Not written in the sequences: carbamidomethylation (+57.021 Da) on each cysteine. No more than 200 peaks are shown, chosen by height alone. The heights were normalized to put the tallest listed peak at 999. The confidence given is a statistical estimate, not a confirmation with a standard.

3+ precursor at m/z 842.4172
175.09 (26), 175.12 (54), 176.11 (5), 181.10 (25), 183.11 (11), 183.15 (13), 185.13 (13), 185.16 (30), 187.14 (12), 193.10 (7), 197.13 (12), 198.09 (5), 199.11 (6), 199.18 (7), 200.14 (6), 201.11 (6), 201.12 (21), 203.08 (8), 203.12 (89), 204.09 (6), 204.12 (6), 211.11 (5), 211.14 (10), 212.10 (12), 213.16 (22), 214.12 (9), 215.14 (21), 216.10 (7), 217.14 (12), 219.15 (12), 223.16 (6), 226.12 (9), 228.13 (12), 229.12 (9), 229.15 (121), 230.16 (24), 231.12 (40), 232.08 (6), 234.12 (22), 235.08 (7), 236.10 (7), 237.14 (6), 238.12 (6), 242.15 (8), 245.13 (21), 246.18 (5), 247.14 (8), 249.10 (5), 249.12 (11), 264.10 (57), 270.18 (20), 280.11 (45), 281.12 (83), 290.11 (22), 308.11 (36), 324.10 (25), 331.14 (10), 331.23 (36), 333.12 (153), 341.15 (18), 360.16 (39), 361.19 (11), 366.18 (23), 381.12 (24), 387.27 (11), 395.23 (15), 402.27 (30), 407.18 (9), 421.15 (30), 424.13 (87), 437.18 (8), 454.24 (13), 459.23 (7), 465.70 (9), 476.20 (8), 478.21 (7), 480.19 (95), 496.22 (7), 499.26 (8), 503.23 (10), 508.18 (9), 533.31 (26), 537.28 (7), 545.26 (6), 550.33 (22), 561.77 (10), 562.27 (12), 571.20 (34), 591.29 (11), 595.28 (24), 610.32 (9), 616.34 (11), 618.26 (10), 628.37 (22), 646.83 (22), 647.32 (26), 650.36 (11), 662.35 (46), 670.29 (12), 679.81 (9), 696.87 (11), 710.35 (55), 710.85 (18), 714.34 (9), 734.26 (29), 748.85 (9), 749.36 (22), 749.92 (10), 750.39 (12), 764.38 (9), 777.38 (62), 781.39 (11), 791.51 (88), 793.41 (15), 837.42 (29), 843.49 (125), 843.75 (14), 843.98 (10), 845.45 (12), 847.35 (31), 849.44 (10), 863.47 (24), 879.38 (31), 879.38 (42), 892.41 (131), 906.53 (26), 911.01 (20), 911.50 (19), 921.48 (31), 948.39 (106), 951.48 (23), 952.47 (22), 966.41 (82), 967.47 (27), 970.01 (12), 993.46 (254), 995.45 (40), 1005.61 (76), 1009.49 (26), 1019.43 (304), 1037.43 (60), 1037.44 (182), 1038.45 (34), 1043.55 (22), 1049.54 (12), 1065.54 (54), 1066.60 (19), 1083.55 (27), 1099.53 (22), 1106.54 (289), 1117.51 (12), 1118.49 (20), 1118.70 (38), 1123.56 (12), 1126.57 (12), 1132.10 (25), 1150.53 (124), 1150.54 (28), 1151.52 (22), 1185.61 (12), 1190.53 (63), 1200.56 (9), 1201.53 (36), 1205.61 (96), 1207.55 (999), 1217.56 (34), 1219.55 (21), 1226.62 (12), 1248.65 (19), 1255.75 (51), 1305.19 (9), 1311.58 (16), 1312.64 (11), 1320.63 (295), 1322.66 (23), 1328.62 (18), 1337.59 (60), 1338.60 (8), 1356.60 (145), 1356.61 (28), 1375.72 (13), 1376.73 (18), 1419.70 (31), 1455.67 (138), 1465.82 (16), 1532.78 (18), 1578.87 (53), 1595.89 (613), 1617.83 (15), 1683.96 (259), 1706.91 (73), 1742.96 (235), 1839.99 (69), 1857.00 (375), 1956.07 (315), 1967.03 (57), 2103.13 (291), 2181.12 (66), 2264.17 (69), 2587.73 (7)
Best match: DHLHDNFSALGLVLTDDEMAAIK
Match probability: 0.99
Modified residues: none
Elemental formula: C110H173N29O37S
Monoisotopic mass: 2524.2268 Da
Precursor error: +1.2 ppm
Cleavages seen: 15 of 22
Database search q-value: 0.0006
From protein: NADP-dependent oxidoreductase domain-containing protein (NEMVEDRAFT_v1g190239, A7SIT3)
Residues: 272-294
Protein's organism: Nematostella vectensis
Order not shown by the fragments: D1-L3, H4-D5, N6-F7, D17-E18, A21-K23
Annotated peaks: 1207.55 b11, 1019.43 b9-18, 1320.63 b12, 1106.54 y10, 993.46 y9, 1037.44 b9, 892.41 y8, 1150.53 b10, 948.39 b8-18, 1205.61 y11, 966.41 b8, 777.38 y7, 710.35 b13^2, 331.23 y3, 1038.45 b9 iso1, 1419.70 b13, 879.38 b7, 402.27 y4, 533.31 y5, 595.28 b11-18^2, 366.18 b3, 270.18 GLV internal, 1532.78 b14, 1375.72 y13, 618.26 b5, 242.15 ALG internal, 235.08 b2-18, 545.26 y10-17^2

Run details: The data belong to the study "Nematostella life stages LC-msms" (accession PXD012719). Sample: Nematostella vectensis. Enzyme used for proteolysis: trypsin. Mass spectrometer used: Q Exactive. Fragment peaks have been charge-reduced to 1+ wherever their charge could be determined.